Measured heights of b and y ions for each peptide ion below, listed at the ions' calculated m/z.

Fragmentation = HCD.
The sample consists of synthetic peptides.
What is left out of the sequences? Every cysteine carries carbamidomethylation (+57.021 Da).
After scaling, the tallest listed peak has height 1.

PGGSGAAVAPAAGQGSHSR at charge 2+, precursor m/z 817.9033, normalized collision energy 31
> 155.081 0.02 [b2]
> 175.119 0.02 [y1]
> 212.103 0.05 [b3]
> 262.151 0.03 [y2]
> 299.135 0.08 [b4]
> 356.156 0.04 [b5]
> 427.194 0.16 [b6]
> 484.239 0.03 [y10(2+)]
> 498.231 0.33 [b7]
> 519.757 0.01 [y11(2+)]
> 543.263 0.04 [y5]
> 597.299 0.34 [b8]
> 668.336 0.34 [b9]
> 668.839 0.01 [y15(2+)]
> 728.343 0.08 [y7]
> 740.866 0.04 [y17(2+)]
> 769.377 0.02 [y18(2+)]
> 799.381 0.06 [y8]
> 836.426 0.02 [b11]
> 870.418 0.03 [y9]
> 907.463 0.03 [b12]
> 967.470 1.00 [y10]
> 1038.508 0.67 [y11]
> 1092.543 0.01 [b14]
> 1137.576 0.30 [y12]
> 1208.613 0.19 [y13]
> 1279.650 0.04 [y14]
> 1336.672 0.05 [y15]

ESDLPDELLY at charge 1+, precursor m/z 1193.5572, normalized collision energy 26
> 217.082 0.01 [b2]
> 295.165 0.01 [y2]
> 332.109 0.10 [b3]
> 408.249 0.01 [y3]
> 445.193 0.11 [b4]
> 537.292 0.02 [y4]
> 542.246 0.04 [b5]
> 652.319 0.01 [y5]
> 657.273 0.09 [b6]
> 749.372 1.00 [y6]
> 786.315 0.46 [b7]
> 862.456 0.08 [y7]
> 899.399 0.99 [b8]
> 977.483 0.01 [y8]
> 1012.483 0.59 [b9]

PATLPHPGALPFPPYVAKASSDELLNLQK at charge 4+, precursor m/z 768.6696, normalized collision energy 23
> 147.113 0.11 [y1]
> 169.097 0.24 [b2]
> 270.145 0.08 [b3]
> 275.171 0.07 [y2]
> 309.174 0.07 [b6(2+)]
> 383.229 0.10 [b4]
> 386.211 0.06 [b8(2+)]
> 388.255 0.03 [y3]
> 421.730 0.21 [b9(2+)]
> 478.272 0.70 [b10(2+)]
> 502.298 0.06 [y4]
> 526.798 0.15 [b11(2+)]
> 600.332 0.37 [b12(2+)]
> 617.341 0.32 [b6]
> 625.007 1.00 [y17(3+)]
> 642.693 0.10 [b19(3+)]
> 648.859 0.09 [b13(2+)]
> 673.370 0.08 [y12(2+)]
> 706.381 0.27 [y19(3+)]
> 819.113 0.34 [y23(3+)]
> 819.765 0.44 [b24(3+)]
> 828.451 0.06 [b16(2+)]
> 888.481 0.30 [y16(2+)]
> 895.474 0.09 [b26(3+)]
> 897.150 0.08 [y25(3+)]
> 937.007 0.54 [y17(2+)]
> 955.536 0.22 [b10]
> 968.527 0.19 [y27(3+)]
> 992.206 0.08 [y28(3+)]
> 1010.541 0.11 [y18(2+)]
> 1059.068 0.38 [y19(2+)]
> 1059.568 0.66 [y9]
> 1199.657 0.23 [b12]
> 1217.637 0.07 [y11]

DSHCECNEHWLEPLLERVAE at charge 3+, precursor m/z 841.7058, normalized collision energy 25
> 148.060 0.09 [y1]
> 219.098 0.03 [y2]
> 340.125 0.14 [b3]
> 463.769 0.09 [y8(2+)]
> 474.267 0.04 [y4]
> 500.156 0.06 [b4]
> 585.190 0.44 [b9(2+)]
> 603.310 0.07 [y5]
> 678.230 0.51 [b10(2+)]
> 716.394 0.07 [y6]
> 734.772 0.41 [b11(2+)]
> 746.401 0.10 [y12(2+)]
> 799.293 1.00 [b12(2+)]
> 847.820 0.05 [b13(2+)]
> 926.531 0.80 [y8]
> 947.959 0.06 [y15(2+)]
> 1012.481 0.09 [y16(2+)]
> 1032.315 0.06 [b8]
> 1055.573 0.29 [y9]
> 1092.496 0.22 [y17(2+)]
> 1168.657 0.19 [y10]
> 1169.374 0.04 [b9]
> 1354.737 0.05 [y11]

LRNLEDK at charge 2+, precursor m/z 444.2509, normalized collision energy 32
> 147.113 0.29 [y1]
> 262.140 0.51 [y2]
> 384.235 0.37 [b3]
> 497.319 0.18 [b4]
> 626.362 1.00 [b5]
> 741.389 0.15 [b6]

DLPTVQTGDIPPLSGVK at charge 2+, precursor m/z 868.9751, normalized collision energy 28
> 147.113 0.03 [y1]
> 229.118 0.03 [b2]
> 246.181 0.01 [y2]
> 303.203 0.05 [y3]
> 326.171 0.03 [b3]
> 390.235 0.07 [y4]
> 427.219 0.07 [b4]
> 503.319 0.01 [y5]
> 526.287 0.05 [b5]
> 600.372 0.05 [y6]
> 606.335 0.02 [y12(2+)]
> 654.346 0.04 [b6]
> 655.869 0.02 [y13(2+)]
> 697.424 0.88 [y7]
> 754.920 1.00 [y15(2+)]
> 810.508 0.18 [y8]
> 812.415 0.09 [b8]
> 925.535 0.07 [y9]
> 927.442 0.04 [b9]
> 982.557 0.30 [y10]
> 1040.526 0.05 [b10]
> 1083.604 0.35 [y11]
> 1211.663 0.31 [y12]
> 1310.731 0.09 [y13]
> 1411.779 0.05 [y14]
> 1508.832 0.02 [y15]

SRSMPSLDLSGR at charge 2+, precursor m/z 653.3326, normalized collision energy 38
> 175.119 0.27 [y1]
> 232.140 0.06 [y2]
> 244.140 0.16 [b2]
> 319.172 0.08 [y3]
> 331.172 0.09 [b3]
> 422.730 0.10 [y8(2+)]
> 432.257 0.98 [y4]
> 437.708 0.02 [b8(2+)]
> 462.213 0.17 [b4]
> 547.283 0.11 [y5]
> 609.817 0.02 [y11(2+)]
> 646.298 0.12 [b6]
> 660.367 0.09 [y6]
> 747.400 0.12 [y7]
> 759.382 0.07 [b7]
> 844.452 0.88 [y8]
> 874.409 1.00 [b8]
> 975.493 0.14 [y9]
> 987.493 0.08 [b9]
> 1062.525 0.37 [y10]
> 1074.525 0.06 [b10]
> 1131.546 0.06 [b11]

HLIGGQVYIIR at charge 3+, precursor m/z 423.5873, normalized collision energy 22
> 175.119 0.04 [y1]
> 201.147 0.03 [y3(2+)]
> 239.642 0.01 [b5(2+)]
> 251.150 0.05 [b2]
> 282.679 0.19 [y4(2+)]
> 288.203 0.18 [y2]
> 303.672 0.10 [b6(2+)]
> 332.213 0.06 [y5(2+)]
> 353.206 0.04 [b7(2+)]
> 364.234 0.06 [b3]
> 401.287 0.44 [y3]
> 421.256 0.06 [b4]
> 434.737 0.01 [b8(2+)]
> 478.277 0.15 [b5]
> 564.350 1.00 [y4]
> 566.348 0.01 [y10(2+)]
> 606.336 0.75 [b6]
> 663.419 0.26 [y5]
> 705.404 0.27 [b7]
> 868.468 0.03 [b8]

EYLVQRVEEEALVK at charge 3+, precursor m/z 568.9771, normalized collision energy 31
> 147.113 0.18 [y1]
> 246.181 0.14 [y2]
> 293.113 0.11 [b2]
> 359.265 0.02 [y3]
> 406.197 0.02 [b3]
> 430.302 0.06 [y4]
> 505.266 0.01 [b4]
> 536.803 0.20 [y9(2+)]
> 559.345 0.04 [y5]
> 600.833 1.00 [y10(2+)]
> 650.367 0.96 [y11(2+)]
> 673.833 0.01 [b11(2+)]
> 688.388 0.07 [y6]
> 706.909 0.55 [y12(2+)]
> 788.441 0.04 [y13(2+)]
> 789.425 0.02 [b6]
> 817.430 0.06 [y7]
> 916.499 0.02 [y8]

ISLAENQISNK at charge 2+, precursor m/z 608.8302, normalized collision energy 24
> 147.113 0.11 [y1]
> 201.123 0.52 [b2]
> 261.156 0.14 [y2]
> 314.207 0.17 [b3]
> 348.188 0.54 [y3]
> 385.245 0.17 [b4]
> 416.712 0.02 [y7(2+)]
> 452.230 0.05 [y8(2+)]
> 461.272 0.17 [y4]
> 508.772 0.73 [y9(2+)]
> 514.287 0.07 [b5]
> 552.288 0.20 [y10(2+)]
> 589.330 0.10 [y5]
> 628.330 0.03 [b6]
> 703.373 0.37 [y6]
> 756.389 0.09 [b7]
> 832.416 0.76 [y7]
> 869.473 0.10 [b8]
> 903.453 1.00 [y8]
> 956.505 0.02 [b9]
> 1016.537 0.54 [y9]
> 1070.548 0.01 [b10]
> 1103.569 0.46 [y10]